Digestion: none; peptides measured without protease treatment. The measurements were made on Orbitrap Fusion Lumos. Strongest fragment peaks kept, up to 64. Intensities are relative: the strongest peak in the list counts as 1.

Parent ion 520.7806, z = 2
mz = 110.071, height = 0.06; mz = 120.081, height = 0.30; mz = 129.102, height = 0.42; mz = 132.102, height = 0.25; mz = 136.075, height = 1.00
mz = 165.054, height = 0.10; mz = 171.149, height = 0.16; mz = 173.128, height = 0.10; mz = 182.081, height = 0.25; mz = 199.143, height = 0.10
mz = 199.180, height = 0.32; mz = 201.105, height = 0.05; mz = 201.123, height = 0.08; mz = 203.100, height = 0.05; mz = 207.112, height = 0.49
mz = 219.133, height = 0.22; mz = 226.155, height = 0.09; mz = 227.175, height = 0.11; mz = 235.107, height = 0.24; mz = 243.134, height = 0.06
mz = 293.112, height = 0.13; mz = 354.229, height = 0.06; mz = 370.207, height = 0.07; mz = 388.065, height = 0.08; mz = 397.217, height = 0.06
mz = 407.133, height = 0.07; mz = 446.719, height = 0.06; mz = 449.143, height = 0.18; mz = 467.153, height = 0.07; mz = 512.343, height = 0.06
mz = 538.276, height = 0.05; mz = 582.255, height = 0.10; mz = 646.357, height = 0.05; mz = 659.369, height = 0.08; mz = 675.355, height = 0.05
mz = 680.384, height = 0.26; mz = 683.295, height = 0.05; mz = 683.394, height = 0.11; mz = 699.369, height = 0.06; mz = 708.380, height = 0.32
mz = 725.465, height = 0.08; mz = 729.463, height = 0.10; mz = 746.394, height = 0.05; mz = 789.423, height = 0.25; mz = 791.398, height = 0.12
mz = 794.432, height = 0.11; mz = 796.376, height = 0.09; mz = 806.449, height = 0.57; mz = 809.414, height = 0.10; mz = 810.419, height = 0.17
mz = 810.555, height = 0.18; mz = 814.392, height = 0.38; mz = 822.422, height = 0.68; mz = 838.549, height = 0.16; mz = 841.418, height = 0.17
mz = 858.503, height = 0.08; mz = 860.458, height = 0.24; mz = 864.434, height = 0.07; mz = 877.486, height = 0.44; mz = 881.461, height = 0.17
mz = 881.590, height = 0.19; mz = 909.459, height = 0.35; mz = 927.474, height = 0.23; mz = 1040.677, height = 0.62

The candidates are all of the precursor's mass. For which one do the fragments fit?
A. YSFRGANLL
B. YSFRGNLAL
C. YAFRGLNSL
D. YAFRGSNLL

C.

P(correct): 99%
Peak identities: 120.081: imm F; 132.102: y1; 136.075: imm Y; 201.123: y2-H2O; 207.112: a2; 219.133: y2; 235.107: b2; 446.719: b8-NH3^2; 538.276: b4; 680.384: a6; 708.380: b6; 789.423: y7-NH3; 794.432: a7; 806.449: y7; 822.422: b7; 860.458: y8-NH3; 877.486: y8; 881.461: a8; 909.459: b8